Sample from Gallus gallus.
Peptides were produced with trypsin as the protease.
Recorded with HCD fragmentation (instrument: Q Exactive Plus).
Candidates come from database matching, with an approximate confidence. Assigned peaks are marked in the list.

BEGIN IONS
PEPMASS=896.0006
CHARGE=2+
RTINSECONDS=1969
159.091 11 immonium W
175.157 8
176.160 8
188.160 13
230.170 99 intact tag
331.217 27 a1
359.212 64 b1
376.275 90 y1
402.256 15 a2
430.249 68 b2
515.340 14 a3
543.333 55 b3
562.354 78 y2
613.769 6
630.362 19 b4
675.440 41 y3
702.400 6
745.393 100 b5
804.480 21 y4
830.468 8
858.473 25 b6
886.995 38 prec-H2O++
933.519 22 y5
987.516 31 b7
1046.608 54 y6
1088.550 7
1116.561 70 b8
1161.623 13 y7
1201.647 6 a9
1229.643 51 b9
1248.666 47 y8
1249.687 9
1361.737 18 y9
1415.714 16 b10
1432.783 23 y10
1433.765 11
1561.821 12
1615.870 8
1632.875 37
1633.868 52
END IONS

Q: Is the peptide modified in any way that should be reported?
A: Yes, modified as follows: a TMT 6/10/11-plex tag on the N-terminus and a TMT 6/10/11-plex tag on K11.

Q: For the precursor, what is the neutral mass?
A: A neutral mass of 1789.987 Da follows from (m/z − 1.00728) × 2.

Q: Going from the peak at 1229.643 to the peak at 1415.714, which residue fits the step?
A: The two peaks differ by 186.071; this matches tryptophan (W), residue mass 186.079.

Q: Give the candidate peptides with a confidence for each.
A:
#1 [+229.1629]-EAISDLEELWK[+229.1629]: 99%